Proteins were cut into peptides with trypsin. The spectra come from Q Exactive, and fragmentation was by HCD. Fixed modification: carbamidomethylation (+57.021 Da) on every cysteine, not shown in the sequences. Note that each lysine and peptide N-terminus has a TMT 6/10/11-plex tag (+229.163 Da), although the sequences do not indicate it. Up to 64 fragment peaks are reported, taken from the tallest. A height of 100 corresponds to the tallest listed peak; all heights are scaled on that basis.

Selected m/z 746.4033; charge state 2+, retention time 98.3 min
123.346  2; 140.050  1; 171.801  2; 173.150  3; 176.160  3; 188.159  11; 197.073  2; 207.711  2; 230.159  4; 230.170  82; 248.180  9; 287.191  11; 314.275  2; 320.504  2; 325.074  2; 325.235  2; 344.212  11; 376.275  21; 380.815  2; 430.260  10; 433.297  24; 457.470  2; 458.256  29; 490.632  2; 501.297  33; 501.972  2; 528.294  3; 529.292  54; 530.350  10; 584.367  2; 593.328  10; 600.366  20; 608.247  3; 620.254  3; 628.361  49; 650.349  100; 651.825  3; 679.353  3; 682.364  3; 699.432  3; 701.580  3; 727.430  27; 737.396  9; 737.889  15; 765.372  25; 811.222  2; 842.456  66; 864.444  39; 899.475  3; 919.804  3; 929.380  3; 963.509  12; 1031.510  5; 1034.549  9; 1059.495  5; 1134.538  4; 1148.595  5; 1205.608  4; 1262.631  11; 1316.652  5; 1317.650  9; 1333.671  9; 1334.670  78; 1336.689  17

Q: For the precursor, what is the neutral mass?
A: 1490.792 Da, from (m/z − 1.00728) × 2.

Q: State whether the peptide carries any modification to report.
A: No, nothing to report.

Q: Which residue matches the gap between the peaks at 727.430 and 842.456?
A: With a residue mass of 115.027, aspartate (D) matches the gap of 115.026.

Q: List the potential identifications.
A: GGNAVVDGCGK (prob. 99%)

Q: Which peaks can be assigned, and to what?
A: 230.170 whole tag | 287.191 b1+ | 344.212 b2+ | 376.275 y1+ | 430.260 a3+ | 433.297 y2+ | 458.256 b3+ | 501.297 a4+ | 529.292 b4+ | 593.328 y3+ | 600.366 a5+ | 628.361 b5+ | 650.349 y4+ | 699.432 a6+ | 727.430 b6+ | 737.396 precursor-H2O++ | 737.889 precursor-NH3++ | 765.372 y5+ | 842.456 b7+ | 864.444 y6+ | 899.475 b8+ | 963.509 y7+ | 1034.549 y8+ | 1148.595 y9+ | 1205.608 y10+

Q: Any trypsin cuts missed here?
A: Missed sites: 0.

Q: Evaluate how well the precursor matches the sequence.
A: The theoretical m/z is 746.4031, which gives an error of +0.2 ppm.

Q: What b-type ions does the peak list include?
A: b1, b2, b3, b4, b5, b6, b7 and b8.